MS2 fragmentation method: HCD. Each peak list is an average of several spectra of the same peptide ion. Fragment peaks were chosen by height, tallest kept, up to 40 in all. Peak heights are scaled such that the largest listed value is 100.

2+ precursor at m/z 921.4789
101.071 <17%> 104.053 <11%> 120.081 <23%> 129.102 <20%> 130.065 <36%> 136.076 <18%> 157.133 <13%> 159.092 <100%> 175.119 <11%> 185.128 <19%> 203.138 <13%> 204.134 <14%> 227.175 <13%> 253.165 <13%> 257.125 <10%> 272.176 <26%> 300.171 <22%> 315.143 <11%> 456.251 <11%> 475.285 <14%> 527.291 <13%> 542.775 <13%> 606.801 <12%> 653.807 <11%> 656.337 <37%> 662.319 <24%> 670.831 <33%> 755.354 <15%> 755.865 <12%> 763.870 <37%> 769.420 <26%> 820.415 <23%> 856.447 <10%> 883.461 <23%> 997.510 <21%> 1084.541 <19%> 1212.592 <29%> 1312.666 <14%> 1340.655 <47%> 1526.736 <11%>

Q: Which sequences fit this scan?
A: LRGEAELNNSQQWLAL (99%)

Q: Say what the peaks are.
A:
ion	m/z
Imm-Q	101.071
Imm-W	159.092
y2-H2O	185.128
y2	203.138
b2-NH3	253.165
QQ internal	257.125
WL-CO internal	272.176
WL internal	300.171
QW internal	315.143
b4	456.251
b5	527.291
b10^2	542.775
b11^2	606.801
b6	656.337
b12-NH3^2	662.319
b12^2	670.831
b13-NH3^2	755.354
b13-NH3^2 13C	755.865
b13^2	763.870
b7	769.420
b14^2	820.415
b8	883.461
b9	997.510
b10	1084.541
b11	1212.592
a12	1312.666
b12	1340.655
b13	1526.736

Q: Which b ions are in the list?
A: b4, b5, b6, b7, b8, b9, b10, b11, b12, b13 and b14.

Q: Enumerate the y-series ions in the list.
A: y2.

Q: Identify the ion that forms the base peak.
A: The peak at m/z 159.092 is assigned to Imm-W, which represents the immonium ion of tryptophan.

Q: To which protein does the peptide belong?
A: tRNA-modifying protein YgfZ (ygfZ, P0ADE8), residues 177 to 192.